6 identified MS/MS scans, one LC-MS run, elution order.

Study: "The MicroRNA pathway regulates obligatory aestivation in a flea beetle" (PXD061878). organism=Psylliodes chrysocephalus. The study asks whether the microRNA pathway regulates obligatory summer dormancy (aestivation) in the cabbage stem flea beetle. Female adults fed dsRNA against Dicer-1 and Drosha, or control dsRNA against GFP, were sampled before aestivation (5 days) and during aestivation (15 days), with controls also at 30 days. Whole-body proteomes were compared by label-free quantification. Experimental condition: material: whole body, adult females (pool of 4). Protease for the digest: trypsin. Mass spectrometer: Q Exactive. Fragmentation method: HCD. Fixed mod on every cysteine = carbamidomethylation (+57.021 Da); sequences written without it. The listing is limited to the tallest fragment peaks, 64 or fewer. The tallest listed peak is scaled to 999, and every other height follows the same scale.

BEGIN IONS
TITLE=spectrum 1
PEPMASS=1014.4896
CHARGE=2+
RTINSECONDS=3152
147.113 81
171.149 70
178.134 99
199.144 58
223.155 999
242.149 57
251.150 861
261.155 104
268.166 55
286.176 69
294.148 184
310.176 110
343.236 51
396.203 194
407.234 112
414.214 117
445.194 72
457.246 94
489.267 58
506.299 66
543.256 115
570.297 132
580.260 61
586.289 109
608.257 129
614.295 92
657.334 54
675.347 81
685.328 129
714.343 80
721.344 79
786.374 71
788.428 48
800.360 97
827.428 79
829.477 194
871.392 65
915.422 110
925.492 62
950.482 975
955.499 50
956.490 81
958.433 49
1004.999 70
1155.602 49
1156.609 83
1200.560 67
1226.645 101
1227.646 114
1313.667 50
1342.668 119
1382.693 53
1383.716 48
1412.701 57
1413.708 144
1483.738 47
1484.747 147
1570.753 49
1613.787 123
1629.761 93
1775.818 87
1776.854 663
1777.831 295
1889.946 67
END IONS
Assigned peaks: 147.113 y1 +K, 261.155 y2 +N, 489.267 y4 +EV, 675.347 y5 +W, 788.428 y6 +L, 925.492 y7 +H, 915.422 y15^2, 199.144 b2 +VV, 286.176 b3 +S, 657.334 y5-H2O, 268.166 b3-H2O, 171.149 a2
Proposed peptide: VVSLCDDNSLHLWEVNK - high
Probably co-isolated: HIYEAADASLQLQEFYK, charge 2, m/z 1013.50; its peaks: 251.150 b2, 310.176 y2, 414.214 b3, 457.246 y3, 543.256 b4, 586.289 y4, 614.295 b5, 685.328 b6, 714.343 y5, 800.360 b7, 827.428 y6, 871.392 b8, 958.433 b9, 1155.602 y9, 1226.645 y10, 1412.701 y12, 1483.738 y13

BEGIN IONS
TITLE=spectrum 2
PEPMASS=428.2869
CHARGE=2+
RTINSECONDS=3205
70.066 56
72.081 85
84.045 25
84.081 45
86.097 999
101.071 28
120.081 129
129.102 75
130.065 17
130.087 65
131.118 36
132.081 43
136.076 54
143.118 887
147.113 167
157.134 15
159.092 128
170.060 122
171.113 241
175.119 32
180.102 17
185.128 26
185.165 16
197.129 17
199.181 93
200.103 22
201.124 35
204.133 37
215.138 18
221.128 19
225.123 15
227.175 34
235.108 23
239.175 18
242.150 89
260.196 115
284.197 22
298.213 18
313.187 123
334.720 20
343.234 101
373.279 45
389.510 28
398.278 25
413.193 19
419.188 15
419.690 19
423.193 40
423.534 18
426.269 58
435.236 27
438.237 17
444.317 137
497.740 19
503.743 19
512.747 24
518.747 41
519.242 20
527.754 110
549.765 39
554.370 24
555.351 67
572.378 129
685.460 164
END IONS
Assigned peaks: 147.113 y1 +K, 260.196 y2 +L, 373.279 y3 +L, 444.317 y4 +A, 572.378 y5 +Q, 685.460 y6 +I, 343.234 y6^2, 171.113 b1 +(ac)-K, 284.197 b2 +I, 242.150 b4^2 +QA, 129.102 y1-H2O, 130.087 y1-NH3, 555.351 y5-NH3, 334.720 y6-NH3^2, 143.118 a1, 157.134 int. AL-CO, 185.128 int. AL, 199.181 int. LL-CO, 200.103 int. QA, 227.175 int. LL, 298.213 int. ALL, 313.187 int. IQA, 426.269 int. IQAL, 84.045 imm Q-NH3, 84.081 imm K-NH3, 86.097 imm L/I, 101.071 imm Q
Proposed peptide: (ac)-KIQALLK - high

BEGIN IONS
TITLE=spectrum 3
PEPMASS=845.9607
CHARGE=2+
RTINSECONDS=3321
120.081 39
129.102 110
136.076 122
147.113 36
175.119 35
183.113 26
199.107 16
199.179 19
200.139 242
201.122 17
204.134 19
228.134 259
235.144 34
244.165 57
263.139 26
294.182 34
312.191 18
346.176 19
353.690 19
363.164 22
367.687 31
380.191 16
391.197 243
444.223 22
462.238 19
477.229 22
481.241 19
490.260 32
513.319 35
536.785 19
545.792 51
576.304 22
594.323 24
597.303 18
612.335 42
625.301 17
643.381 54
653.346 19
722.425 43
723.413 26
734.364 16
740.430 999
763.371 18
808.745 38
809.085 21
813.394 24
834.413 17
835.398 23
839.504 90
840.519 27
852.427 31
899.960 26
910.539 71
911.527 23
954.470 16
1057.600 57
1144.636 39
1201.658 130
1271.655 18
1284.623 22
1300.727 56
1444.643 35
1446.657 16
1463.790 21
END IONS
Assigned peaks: 147.113 y1 +K, 643.381 y6, 740.430 y7 +P, 839.504 y8 +V, 910.539 y9 +A, 1057.600 y10 +F, 1144.636 y11 +S, 1201.658 y12 +G, 1300.727 y13 +V, 1463.790 y14 +Y, 228.134 b2 +NI, 391.197 b3 +Y, 490.260 b4 +V, 852.427 b8, 129.102 y1-H2O, 722.425 y7-H2O, 763.371 b7-H2O, 834.413 b8-H2O, 835.398 b8-NH3, 200.139 a2, 235.144 int. YV-CO, 263.139 int. YV, 294.182 int. VPP, 363.164 int. GSFA, 380.191 int. PPGQ, 481.241 int. PPGQT, 594.323 int. PPGQTL, 120.081 imm F, 136.076 imm Y
Proposed peptide: NIYVGSFAVPPGQTLK - very high

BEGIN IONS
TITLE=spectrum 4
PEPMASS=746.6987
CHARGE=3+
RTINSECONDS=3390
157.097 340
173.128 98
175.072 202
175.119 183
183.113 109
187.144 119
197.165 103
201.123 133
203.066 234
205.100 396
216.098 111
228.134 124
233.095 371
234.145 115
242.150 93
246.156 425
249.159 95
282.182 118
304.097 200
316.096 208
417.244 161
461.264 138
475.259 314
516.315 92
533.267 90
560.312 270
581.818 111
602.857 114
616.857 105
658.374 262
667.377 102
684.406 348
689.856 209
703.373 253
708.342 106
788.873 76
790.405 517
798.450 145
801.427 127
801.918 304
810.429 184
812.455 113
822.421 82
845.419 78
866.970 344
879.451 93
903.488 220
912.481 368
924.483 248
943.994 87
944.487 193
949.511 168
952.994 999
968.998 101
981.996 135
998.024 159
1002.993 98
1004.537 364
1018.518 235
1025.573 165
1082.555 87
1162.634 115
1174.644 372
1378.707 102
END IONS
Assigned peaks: 175.119 y1 +R, 417.244 y3 +LE, 516.315 y4 +V, 684.406 y6 +PA, 798.450 y7 +N, 912.481 y8 +N, 1025.573 y9 +L, 1162.634 y10 +H, 581.818 y10^2, 1378.707 y12 +TD, 689.856 y12^2, 810.429 y14^2 +QL, 866.970 y15^2 +L, 924.483 y16^2 +D, 952.994 y17^2 +G, 1018.518 y18^2 +M, 203.066 b2 +DS, 667.377 y6-NH3, 801.427 y14-H2O^2, 801.918 y14-NH3^2, 943.994 y17-H2O^2, 944.487 y17-NH3^2, 316.096 b3-H2O, 175.072 a2, 228.134 int. LN, 242.150 int. LQ, 304.097 int. MGD
Proposed peptide: DSMGDLQLTDHLNNPAVLER - very high

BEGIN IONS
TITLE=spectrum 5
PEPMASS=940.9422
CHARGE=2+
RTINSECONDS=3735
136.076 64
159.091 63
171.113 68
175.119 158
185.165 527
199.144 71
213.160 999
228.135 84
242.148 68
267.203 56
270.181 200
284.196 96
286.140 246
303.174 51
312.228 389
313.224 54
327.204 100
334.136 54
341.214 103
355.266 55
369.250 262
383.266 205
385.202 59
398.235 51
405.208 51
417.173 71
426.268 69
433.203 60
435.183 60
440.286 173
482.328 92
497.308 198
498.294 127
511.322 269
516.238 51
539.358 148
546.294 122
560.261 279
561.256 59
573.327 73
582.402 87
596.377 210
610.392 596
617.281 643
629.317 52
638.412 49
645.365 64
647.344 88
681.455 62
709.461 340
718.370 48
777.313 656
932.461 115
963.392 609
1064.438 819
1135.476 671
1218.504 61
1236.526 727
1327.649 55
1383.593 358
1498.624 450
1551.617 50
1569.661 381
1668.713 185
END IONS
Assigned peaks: 175.119 y1 +R, 303.174 y2 +Q, 560.261 y4 +PC, 617.281 y5 +G, 777.313 y6 +C, 963.392 y7 +W, 1064.438 y8 +T, 1135.476 y9 +A, 1236.526 y10 +T, 1383.593 y11 +F, 1498.624 y12 +D, 1569.661 y13 +A, 1668.713 y14 +V, 213.160 b2 +LV, 312.228 b3 +V, 383.266 b4 +A, 498.294 b5 +D, 645.365 b6 +F, 1218.504 y10-H2O, 185.165 a2, 171.113 int. VA, 199.144 int. VV, 270.181 int. VVA, 286.140 int. VAD, 159.091 imm W
Proposed peptide: LVVADFTATWCGPCQR - very high

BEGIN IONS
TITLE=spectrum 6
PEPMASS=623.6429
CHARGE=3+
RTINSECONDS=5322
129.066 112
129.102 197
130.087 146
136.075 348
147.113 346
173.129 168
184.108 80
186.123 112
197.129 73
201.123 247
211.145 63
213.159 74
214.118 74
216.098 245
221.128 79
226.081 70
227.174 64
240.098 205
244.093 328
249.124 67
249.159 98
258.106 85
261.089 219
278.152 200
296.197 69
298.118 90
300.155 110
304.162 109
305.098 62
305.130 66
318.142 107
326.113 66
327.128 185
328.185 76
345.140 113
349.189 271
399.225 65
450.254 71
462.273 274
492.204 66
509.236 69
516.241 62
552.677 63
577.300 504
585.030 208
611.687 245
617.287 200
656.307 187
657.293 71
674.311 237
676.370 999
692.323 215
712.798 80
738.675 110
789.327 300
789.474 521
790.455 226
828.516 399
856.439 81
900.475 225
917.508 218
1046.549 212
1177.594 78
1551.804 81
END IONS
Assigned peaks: 147.113 y1 +K, 278.152 y2 +M, 349.189 y3 +A, 462.273 y4 +L, 577.300 y5 +D, 676.370 y6 +V, 917.508 y8 +QL, 1046.549 y9 +E, 1177.594 y10 +M, 244.093 b2 +NE, 345.140 b3 +T, 492.204 b4 +F, 692.323 b6 +SL, 129.102 y1-H2O, 130.087 y1-NH3, 900.475 y8-NH3, 450.254 y8-H2O^2, 226.081 b2-H2O, 327.128 b3-H2O, 674.311 b6-H2O, 216.098 a2, 173.129 int. SL-CO, 201.123 int. SL, 213.159 int. LV, 221.128 int. TF-CO, 240.098 int. EQ-H2O, 249.124 int. TF, 258.106 int. EQ, 261.089 int. ME, 300.155 int. DLA, 328.185 int. LVD, 399.225 int. VDLA
Proposed peptide: NETFSLMEQLVDLAMK - very high